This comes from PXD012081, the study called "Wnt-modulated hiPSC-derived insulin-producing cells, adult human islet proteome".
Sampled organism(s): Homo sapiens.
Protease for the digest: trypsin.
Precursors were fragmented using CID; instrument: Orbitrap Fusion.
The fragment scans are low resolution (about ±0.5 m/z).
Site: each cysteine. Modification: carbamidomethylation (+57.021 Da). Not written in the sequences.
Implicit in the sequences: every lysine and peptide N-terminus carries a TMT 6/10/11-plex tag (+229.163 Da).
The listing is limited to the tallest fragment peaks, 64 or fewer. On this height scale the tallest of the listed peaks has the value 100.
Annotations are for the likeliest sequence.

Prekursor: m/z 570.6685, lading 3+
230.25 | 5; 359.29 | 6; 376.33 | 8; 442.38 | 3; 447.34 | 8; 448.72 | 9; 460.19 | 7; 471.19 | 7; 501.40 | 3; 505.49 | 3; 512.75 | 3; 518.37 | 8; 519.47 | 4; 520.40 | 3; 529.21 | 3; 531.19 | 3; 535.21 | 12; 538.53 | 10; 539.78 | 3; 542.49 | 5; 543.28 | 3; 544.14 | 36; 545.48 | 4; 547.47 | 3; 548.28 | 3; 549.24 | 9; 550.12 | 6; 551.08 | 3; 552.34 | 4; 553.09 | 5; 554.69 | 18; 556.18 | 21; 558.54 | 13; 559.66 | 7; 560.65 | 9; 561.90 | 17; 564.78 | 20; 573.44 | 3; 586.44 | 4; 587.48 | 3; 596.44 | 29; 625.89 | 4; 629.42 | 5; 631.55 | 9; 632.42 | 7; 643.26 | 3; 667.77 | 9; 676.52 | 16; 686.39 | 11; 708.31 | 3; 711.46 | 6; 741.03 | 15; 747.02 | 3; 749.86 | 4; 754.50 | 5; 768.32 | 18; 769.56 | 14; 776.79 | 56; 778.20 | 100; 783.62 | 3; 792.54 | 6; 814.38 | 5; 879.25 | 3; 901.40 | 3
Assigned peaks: y5^2+ (448.72), y6^2+ (512.75), y8^2+ (625.89), y9^2+ (676.52), b1 (359.29), b2 (460.19), b3 (573.44), b4 (686.39), b5 (814.38), b6 (901.40), b9^2+ (768.32), precursor-18^3+ (564.78)
Best hit: ETLLQSYNKR
Probability: 99%
Alternatives: nothing close
Monoisotopic mass: 1708.9878 Da
Precursor error: -2.4 ppm
Source protein: Mediator of RNA polymerase II transcription subunit 22 (MED22, Q15528)
Residues: 12-21
Residues the ladder does not order: Y7-K9